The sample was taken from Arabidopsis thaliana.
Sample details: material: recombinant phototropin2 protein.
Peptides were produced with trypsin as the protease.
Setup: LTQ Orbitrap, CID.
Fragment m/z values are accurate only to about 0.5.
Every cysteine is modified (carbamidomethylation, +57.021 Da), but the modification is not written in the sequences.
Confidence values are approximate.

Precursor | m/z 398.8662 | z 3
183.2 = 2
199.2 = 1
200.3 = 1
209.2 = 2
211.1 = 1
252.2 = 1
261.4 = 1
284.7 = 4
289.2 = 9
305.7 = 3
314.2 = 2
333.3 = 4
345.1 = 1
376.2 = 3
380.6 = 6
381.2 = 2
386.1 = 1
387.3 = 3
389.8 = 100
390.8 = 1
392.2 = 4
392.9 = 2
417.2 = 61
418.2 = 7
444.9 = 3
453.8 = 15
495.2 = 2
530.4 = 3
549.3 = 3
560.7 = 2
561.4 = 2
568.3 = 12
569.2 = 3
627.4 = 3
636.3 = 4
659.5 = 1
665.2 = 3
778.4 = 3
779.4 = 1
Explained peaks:
209.2  y3++
284.7  b5++
289.2  y2
333.3  b6++
389.8  b7++
392.9  precursor-H2O+++
417.2  y3
418.2  y3 isotope
453.8  b8++
530.4  y4
568.3  b5
569.2  b5 isotope
627.4  y5
665.2  b6
778.4  b7
779.4  b7 isotope
Putative IDs:
* SDHVEPLQNR	leaning, 80%
Measured neutral mass: 1193.577 Da